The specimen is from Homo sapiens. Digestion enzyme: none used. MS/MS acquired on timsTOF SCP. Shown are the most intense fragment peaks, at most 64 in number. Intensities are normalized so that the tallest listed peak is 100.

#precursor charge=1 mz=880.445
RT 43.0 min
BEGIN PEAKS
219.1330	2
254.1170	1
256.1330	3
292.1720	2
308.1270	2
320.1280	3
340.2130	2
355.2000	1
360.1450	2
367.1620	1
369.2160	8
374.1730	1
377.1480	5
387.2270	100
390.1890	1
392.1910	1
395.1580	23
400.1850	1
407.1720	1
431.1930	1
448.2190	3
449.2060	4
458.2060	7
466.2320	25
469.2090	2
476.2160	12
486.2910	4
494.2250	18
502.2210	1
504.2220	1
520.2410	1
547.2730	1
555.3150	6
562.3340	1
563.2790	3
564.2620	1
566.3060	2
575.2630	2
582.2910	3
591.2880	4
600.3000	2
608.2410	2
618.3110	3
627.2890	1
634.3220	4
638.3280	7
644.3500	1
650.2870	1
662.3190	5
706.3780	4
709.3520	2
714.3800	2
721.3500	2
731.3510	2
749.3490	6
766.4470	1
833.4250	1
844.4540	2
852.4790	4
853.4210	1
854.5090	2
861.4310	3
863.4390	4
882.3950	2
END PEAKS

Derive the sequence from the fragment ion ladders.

At charge 1+, a precursor m/z of 880.445 gives a neutral mass of 879.438 Da.

y series, C-terminal residue first, counted from water plus a proton (19.018):
y2 219.1330: +200.1152 = perhaps L/I + S, or T + V (order unknown)
y4 387.2270: +168.0940 = perhaps A + P (order unknown)
y5 486.2910: +99.0640 = V
y7 706.3780: +220.0870 = perhaps G + Y (order unknown)
From the final y ion to the whole peptide (MH+): 174.07 = a mass that would fit S + S

Take a proton (1.007) as the start and read the b series from the N-terminus:
b? 395.1580: +394.1507 = an unread stretch
b? 494.2250: +99.0670 = V
b? 591.2880: +97.0630 = P
b? 662.3190: +71.0310 = A
b? 749.3490: +87.0300 = S
From the last b ion to the whole peptide (MH+, less water): 113.09 = L/I

What the steps support is (174.07 Da)(220.0870 Da)VPASL; they leave the rest open. L stands for leucine or isoleucine, which have the same mass.

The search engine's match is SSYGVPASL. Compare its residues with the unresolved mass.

174.07 Da is SS, whose residues add up to 174.064.
220.0870 Da is YG, whose residues add up to 220.085.
Whole peptide: calculated 879.434 Da, measured 879.438.

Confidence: high, 99%
Interpreted peaks:
387.2270: y(4)
466.2320: a(5)
395.1580: b(4)
494.2250: b(5)
476.2160: b(5)-H2O
369.2160: y(4)-H2O
749.3490: b(8)
662.3190: b(7)
377.1480: b(4)-H2O
706.3780: y(7)
486.2910: y(5)
634.3220: a(7)
591.2880: b(6)
256.1330: internal PAS
563.2790: a(6)
731.3510: b(8)-H2O
721.3500: a(8)
219.1330: y(2)
308.1270: internal SYG
355.2000: internal VPAS
367.1620: a(4)